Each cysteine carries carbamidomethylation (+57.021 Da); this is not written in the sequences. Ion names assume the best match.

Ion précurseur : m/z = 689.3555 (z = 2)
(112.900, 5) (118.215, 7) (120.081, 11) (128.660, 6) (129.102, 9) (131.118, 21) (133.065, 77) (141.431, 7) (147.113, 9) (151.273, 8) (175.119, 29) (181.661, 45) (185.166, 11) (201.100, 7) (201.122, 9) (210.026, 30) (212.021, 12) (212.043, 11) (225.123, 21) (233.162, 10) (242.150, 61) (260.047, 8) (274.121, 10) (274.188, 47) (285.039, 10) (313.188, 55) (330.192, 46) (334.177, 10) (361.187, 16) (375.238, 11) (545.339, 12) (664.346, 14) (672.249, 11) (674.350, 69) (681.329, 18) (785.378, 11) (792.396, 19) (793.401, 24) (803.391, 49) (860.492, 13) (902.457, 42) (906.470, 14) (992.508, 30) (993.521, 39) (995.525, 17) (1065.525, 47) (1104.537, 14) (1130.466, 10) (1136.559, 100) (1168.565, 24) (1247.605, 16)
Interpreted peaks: 1136.559 y_10+ | 674.350 y_6+ | 242.150 b_2+ | 313.188 b_3+ | 803.391 y_7+ | 1065.525 y_9+ | 274.188 y_2+ | 902.457 y_8+ | 175.119 y_1+ | 225.123 b_2-NH3+ | 785.378 y_7-H2O+ | 334.177 int. AYV
Suggested sequence: LQAYVEPSTDVR (0.99)
Modifications: none; Molecular formula: C60H96N16O21; Monoisotopic mass: 1376.6936 Da; Precursor mass error: +2.1 ppm; Bond coverage: 7 of 11; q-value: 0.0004; From protein: Long-chain-fatty-acid--CoA ligase FadD13 (fadD13, P9WQ37); Protein's organism: Mycobacterium tuberculosis; Observed mass: 1376.696 Da; Order not fixed by the main ion series: L1-Q2, P7-D10

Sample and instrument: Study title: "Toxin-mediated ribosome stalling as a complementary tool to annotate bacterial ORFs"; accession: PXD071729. The sample originates from Mycobacterium tuberculosis H37Rv. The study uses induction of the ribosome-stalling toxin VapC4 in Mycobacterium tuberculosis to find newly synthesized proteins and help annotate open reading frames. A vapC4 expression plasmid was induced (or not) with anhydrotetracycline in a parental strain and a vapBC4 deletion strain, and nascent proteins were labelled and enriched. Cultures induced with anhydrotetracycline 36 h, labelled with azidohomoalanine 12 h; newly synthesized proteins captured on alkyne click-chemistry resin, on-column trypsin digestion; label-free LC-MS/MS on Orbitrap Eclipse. Digestion enzyme: trypsin. Measured on Orbitrap Eclipse.